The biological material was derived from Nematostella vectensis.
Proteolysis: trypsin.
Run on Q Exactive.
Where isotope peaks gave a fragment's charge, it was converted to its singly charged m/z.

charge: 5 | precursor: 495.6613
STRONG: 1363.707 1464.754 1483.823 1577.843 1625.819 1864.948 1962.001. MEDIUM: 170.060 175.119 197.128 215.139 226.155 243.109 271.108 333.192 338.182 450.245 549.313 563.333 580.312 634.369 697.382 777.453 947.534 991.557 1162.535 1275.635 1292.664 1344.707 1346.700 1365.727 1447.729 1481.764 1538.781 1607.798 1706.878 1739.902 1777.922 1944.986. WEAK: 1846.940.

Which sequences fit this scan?
WTPKPSAELTAQLRDEANKYR, almost certain

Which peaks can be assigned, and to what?
y1 at 175.119 | internal LT-18 at 197.128 | internal LT at 215.139 | internal PK at 226.155 | y2 at 338.182 | y4 at 580.312 | y10-17 at 1275.635 | y10 at 1292.664 | y11 at 1363.707 | y12-17 at 1447.729 | y12 at 1464.754 | y13 at 1577.843 | y14 at 1706.878 | y15 at 1777.922 | y16-18 at 1846.940 | y16 at 1864.948 | y17-17 at 1944.986 | y17 at 1962.001